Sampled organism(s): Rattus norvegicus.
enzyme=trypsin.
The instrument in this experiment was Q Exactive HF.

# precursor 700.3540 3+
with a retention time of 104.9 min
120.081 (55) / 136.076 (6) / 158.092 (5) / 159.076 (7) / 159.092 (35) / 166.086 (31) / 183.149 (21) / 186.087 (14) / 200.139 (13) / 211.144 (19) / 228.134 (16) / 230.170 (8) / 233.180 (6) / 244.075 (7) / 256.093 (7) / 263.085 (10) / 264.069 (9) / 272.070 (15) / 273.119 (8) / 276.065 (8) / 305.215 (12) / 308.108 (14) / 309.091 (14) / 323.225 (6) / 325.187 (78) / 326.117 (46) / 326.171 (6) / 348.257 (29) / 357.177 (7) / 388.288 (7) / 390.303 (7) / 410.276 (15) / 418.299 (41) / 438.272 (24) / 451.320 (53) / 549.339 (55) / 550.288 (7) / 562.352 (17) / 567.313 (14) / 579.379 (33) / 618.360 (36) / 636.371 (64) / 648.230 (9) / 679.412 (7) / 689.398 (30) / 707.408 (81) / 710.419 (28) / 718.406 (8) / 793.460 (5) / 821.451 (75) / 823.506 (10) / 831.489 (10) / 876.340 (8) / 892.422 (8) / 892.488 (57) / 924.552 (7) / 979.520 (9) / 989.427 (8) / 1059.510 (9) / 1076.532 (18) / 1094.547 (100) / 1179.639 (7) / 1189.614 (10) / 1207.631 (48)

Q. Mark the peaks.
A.
* 166.086 = y1 +F
* 326.117 = y2 +C[Carbamidomethyl]
* 892.422 = y7
* 418.299 = b1 +[TMTpro]-L
* 549.339 = b2 +M
* 636.371 = b3 +S
* 707.408 = b4 +A
* 821.451 = b5 +N
* 892.488 = b6 +A
* 979.520 = b7 +S
* 1094.547 = b8 +D
* 1207.631 = b9 +L
* 308.108 = y2-H2O
* 618.360 = b3-H2O
* 689.398 = b4-H2O
* 1076.532 = b8-H2O
* 1189.614 = b9-H2O
* 390.303 = a1
* 679.412 = a4
* 793.460 = a5
* 1179.639 = a9
* 158.092 = int AN-CO
* 159.076 = int SA
* 183.149 = int LP-CO
* 186.087 = int AN
* 200.139 = int LN-CO
* 211.144 = int LP
* 228.134 = int LN
* 273.119 = int SAN
* 325.187 = int PLN
* 326.171 = int DLP
* 357.177 = int NIE
* 438.272 = int LPLN
* 567.313 = int PLNIE
* 120.081 = F immonium
* 305.215 = tag ion

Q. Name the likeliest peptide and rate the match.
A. [TMTpro]-LMSANASDLPLNIEC[Carbamidomethyl]F
Reliability: 99%

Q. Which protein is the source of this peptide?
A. Heat shock 70 kDa protein 4L (Hspa4l, F7F2F3), residues 455 to 470.